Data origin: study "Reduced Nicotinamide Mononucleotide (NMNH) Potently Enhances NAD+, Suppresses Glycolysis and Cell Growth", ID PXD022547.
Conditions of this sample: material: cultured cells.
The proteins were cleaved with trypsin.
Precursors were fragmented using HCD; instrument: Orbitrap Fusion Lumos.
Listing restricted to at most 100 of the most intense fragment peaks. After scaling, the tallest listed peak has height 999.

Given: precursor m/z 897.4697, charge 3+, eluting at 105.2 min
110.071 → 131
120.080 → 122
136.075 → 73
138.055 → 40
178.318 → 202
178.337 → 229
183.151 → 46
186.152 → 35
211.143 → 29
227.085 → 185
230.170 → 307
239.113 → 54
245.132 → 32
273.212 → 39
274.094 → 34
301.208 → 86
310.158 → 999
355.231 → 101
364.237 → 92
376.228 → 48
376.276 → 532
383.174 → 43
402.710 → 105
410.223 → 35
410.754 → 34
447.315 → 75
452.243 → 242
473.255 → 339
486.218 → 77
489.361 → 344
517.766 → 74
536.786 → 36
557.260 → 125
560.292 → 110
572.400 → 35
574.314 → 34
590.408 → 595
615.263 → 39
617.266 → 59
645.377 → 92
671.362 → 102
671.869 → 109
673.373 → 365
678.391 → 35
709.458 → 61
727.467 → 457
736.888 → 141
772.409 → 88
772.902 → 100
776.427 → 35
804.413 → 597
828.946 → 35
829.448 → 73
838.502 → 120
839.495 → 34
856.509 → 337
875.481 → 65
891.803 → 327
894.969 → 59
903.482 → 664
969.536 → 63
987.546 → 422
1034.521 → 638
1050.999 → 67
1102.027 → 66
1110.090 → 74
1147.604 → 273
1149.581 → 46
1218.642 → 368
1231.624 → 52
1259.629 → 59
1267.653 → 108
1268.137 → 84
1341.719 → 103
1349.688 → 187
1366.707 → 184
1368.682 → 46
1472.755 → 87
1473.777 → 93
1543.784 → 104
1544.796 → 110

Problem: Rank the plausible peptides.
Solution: (tmt)-AGDSLMVMIAMK(bio)MEHTIK(tmt)
Conf.: probable

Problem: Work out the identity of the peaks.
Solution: 110.071: Imm-H, 230.170: tag ion, 239.113: int HT, 245.132: int LM, 273.212: a1, 301.208: b1, 355.231: y4-H2O++, 364.237: y4++, 376.276: y1, 473.255: b3, 486.218: int MK(bio), 489.361: y2, 557.260: int AMK(bio), 560.292: b4, 572.400: y3-H2O, 590.408: y3, 615.263: int K(bio)ME, 617.266: int MK(bio)M, 645.377: a5, 671.362: y7++, 671.869: y7++ M+1, 673.373: b5, 709.458: y4-H2O, 727.467: y4, 736.888: y8++, 772.409: y9++, 804.413: b6, 828.946: y10++, 838.502: y5-H2O, 856.509: y5, 875.481: a7, 891.803: prec-NH3+++, 903.482: b7, 969.536: y6-H2O, 987.546: y6, 1034.521: b8, 1050.999: b15++, 1147.604: b9, 1218.642: b10, 1341.719: y7, 1349.688: b11, 1472.755: y8